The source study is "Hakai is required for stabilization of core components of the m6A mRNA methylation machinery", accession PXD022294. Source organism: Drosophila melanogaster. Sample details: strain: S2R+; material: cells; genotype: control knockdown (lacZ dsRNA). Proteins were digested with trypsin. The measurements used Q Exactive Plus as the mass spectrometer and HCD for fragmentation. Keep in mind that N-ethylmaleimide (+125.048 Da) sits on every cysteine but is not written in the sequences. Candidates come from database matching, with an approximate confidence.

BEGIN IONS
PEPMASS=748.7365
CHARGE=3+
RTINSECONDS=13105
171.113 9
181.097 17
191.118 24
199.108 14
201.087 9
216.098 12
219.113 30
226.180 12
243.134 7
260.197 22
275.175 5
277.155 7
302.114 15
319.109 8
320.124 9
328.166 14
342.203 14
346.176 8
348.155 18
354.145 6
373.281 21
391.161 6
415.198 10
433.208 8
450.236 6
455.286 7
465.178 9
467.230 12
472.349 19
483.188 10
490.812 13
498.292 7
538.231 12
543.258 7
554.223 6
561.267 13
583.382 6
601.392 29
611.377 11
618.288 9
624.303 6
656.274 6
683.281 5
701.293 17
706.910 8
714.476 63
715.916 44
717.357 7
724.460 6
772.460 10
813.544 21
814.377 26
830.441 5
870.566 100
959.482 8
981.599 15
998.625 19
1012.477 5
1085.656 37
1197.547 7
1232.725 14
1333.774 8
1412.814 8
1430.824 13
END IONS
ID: FAEW[+3.9949]YLPTFSQGVLEVLLK [0.90]
Modifications: oxidation to kynurenine on W4; Calculated monoisotopic mass: 2243.1878 Da; Mass error: -0.1 ppm; From protein: GH01576p (msk, Q86NK4); Location: 290-308; Taxon: Drosophila melanogaster; Residues whose order the peaks leave open: F1-A2, L18-K19
Identified fragments: y2+ (260.197) | y3+ (373.281) | y4+ (472.349) | y5+ (601.392) | y6+ (714.476) | y7+ (813.544) | y8+ (870.566) | y9+ (998.625) | y10+ (1085.656) | y11+ (1232.725) | y12+ (1333.774) | y13+ (1430.824) | y13++ (715.916) | y14++ (772.460) | b2+ (219.113) | b3+ (348.155) | b4+ (538.231) | b5+ (701.293) | b6+ (814.377) | b8+ (1012.477) | y5-H2O+ (583.382) | y9-NH3+ (981.599) | y9-H2O++ (490.812) | y13-H2O+ (1412.814) | y13-H2O++ (706.910) | b5-H2O+ (683.281) | a2+ (191.118) | int. PT-CO (171.113) | int. PT-H2O (181.097) | int. PT (199.108) | int. AE (201.087) | int. SQ (216.098) | int. LE (243.134) | int. YL (277.155) | int. EW[+3.9949]-H2O (302.114) | int. EW[+3.9949] (320.124) | int. PTF-H2O (328.166) | int. VLE (342.203) | int. PTF (346.176) | int. W[+3.9949]Y (354.145) | int. AEW[+3.9949] (391.161) | int. PTFS (433.208) | int. LEVL (455.286) | int. EW[+3.9949]Y-H2O (465.178) | int. W[+3.9949]YL (467.230) | int. EW[+3.9949]Y (483.188) | int. AEW[+3.9949]Y (554.223) | int. PTFSQ (561.267) | int. PTFSQG (618.288)